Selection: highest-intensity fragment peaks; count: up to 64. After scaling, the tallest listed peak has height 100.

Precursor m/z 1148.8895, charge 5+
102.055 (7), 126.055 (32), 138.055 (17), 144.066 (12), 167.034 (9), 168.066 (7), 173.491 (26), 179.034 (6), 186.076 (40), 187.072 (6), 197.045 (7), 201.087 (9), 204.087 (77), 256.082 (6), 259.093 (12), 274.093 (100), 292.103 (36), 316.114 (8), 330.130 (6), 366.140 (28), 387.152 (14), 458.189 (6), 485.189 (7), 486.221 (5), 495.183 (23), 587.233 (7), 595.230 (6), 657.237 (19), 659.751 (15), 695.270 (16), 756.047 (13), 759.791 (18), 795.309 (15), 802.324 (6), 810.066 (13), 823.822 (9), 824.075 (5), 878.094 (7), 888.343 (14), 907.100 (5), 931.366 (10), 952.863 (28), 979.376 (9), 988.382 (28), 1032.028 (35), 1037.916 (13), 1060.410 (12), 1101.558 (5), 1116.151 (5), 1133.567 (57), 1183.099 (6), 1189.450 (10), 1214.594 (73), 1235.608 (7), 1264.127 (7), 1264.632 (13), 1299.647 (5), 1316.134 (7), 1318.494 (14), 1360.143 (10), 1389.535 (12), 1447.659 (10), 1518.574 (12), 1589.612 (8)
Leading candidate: not identified

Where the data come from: Origin (species): Homo sapiens. The study maps GalNAc-type O-glycosylation and glycosaminoglycan (GAG) attachment sites on neuronal proteins. These runs analyse GAG-glycopeptides from the secretome of wild-type SH-SY5Y neuroblastoma cells, used to identify GAG attachment sites, for example on Chromogranin A. Recorded for this sample: strain: SH-SY5Y; material: conditioned culture medium (secretome); genotype: wild type; medium: serum-free RPMI. Enzyme: trypsin. Which instrument and fragmentation? Orbitrap Fusion and HCD.